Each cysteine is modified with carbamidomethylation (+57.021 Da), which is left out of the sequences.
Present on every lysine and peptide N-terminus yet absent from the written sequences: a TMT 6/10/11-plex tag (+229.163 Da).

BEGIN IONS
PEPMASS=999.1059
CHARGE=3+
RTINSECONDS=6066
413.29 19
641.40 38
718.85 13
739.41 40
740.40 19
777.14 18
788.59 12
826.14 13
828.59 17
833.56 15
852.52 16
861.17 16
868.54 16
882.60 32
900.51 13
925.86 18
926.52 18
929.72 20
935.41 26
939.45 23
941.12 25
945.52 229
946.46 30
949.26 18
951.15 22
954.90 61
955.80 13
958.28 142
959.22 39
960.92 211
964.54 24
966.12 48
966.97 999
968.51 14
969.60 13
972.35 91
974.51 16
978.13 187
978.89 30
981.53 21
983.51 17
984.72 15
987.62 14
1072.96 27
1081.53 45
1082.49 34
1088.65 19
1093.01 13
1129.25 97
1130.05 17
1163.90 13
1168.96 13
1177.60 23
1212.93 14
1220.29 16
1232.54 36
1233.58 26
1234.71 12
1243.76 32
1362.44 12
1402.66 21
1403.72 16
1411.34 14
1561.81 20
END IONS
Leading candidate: GGS[+79.9663]LDINDGHCGTGLGSEMNAALM[+15.9949]HR
Certainty: moderate
Next best: GGS[+79.9663]LDINDGHCGTGLGSEM[+15.9949]NAALMHR (very weak)
Same sequence; the site is what is uncertain.
Source protein: GRB2-related adapter protein 2 (GRAP2, O75791) | Residues: 234-259 | Protein's organism: Homo sapiens
Peak assignments for the leading candidate:
| m/z | ion |
|---|---|
| 945.52 | b17-18(2+) |
| 958.28 | y18(2+) |
| 1129.25 | y21(2+) |
| 1081.53 | b8 |
| 739.41 | b5 |
| 641.40 | b5-98 |
| 1232.54 | y11 |
| 1082.49 | b8 M+1 |
| 882.60 | b15(2+) |
| 1072.96 | y20(2+) |
| 1233.58 | y11 M+1 |
| 1402.66 | y13 |
| 929.72 | y17(2+) |
| 740.40 | b5 M+1 |
| 1403.72 | y13 M+1 |

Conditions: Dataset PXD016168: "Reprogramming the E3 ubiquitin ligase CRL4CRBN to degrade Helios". Sample origin: Homo sapiens. Recorded for this sample: run type: fraction series; strain: Jurkat; material: cells; health: T-cell acute lymphoblastic leukemia cell line; time: 4 hours; tmt channels: vehicle (DMSO) x3, ALV1 1 µM, ALV2 1 µM; fraction: 24. Proteins were subjected to digestion with trypsin. Fragmentation: CID; instrument: Orbitrap Fusion Lumos. MS2 resolution: low (0.5 m/z tolerance).